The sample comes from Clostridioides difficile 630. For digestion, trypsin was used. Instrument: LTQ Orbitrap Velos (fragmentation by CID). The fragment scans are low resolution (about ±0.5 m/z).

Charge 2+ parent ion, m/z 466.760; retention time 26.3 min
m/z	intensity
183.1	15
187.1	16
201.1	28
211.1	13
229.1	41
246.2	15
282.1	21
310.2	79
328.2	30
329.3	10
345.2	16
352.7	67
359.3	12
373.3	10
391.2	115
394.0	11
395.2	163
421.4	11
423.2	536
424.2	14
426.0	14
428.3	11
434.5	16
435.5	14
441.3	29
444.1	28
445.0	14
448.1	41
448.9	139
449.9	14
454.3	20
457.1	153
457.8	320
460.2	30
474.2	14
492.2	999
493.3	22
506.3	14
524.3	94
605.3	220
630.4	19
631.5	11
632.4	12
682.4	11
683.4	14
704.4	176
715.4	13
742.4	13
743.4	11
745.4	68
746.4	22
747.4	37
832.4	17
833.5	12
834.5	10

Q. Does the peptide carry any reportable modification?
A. Yes. To be listed: oxidation on M7.

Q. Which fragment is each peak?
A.
201.1 → a2
229.1 → b2
310.2 → b3-H2O
328.2 → b3
352.7 → y6 2+
391.2 → y3
423.2 → b4-H2O
424.2 → b4-H2O M+1
441.3 → b4
457.8 → prec-H2O 2+
492.2 → y4
493.3 → y4 M+1
524.3 → b5-H2O
605.3 → y5
704.4 → y6

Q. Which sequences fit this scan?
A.
1. EVVITPM[Oxidation]K	99%

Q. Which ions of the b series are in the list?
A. b2, b3 and b4.

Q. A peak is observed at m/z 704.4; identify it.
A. The identity of the m/z 704.4 peak is y6: the last 6 residues (VITPMK), charge 1+.